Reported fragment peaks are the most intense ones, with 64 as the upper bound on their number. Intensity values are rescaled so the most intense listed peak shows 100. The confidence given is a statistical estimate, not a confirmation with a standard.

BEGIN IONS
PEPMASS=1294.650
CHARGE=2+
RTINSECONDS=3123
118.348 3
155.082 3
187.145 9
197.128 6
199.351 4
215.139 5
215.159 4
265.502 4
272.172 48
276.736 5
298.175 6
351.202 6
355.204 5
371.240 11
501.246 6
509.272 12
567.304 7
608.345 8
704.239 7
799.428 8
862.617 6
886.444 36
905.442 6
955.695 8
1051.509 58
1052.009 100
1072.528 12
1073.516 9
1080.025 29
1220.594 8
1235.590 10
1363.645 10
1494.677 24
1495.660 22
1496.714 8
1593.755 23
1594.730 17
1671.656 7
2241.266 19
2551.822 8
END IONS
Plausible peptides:
1) TLTLGPPSQVVMQYADSGSHFVPR as its M+1 isotope 0.90
Elemental formula: C115H179N31O35S | Theoretical neutral mass: 2586.2901 Da | Matched intensity: 71% | Bonds covered: 12 of 23 | Protein match: Ataxin-1 (ATXN1, P54253) | Protein's organism: Homo sapiens | Observed mass: 2587.285 Da (M+1 peak) | Residues whose order the peaks leave open: T1-L2, T3-L4, P6-V10, A15-D16, G18-F21, P23-R24
What each peak is:
m/z 155.082: internal GP
m/z 187.145: a2
m/z 197.128: b2-H2O
m/z 215.139: b2
m/z 272.172: y2
m/z 298.175: b3-H2O
m/z 371.240: y3
m/z 509.272: internal PPSQV
m/z 608.345: internal PPSQVV
m/z 799.428: y7
m/z 886.444: y8
m/z 1051.509: y19 2+
m/z 1052.009: y19 2+ iso1
m/z 1072.528: y10
m/z 1080.025: y20 2+
m/z 1235.590: y11
m/z 1363.645: y12
m/z 1494.677: y13
m/z 1593.755: y14

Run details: The sample was obtained from Homo sapiens. Fragmentation type: HCD.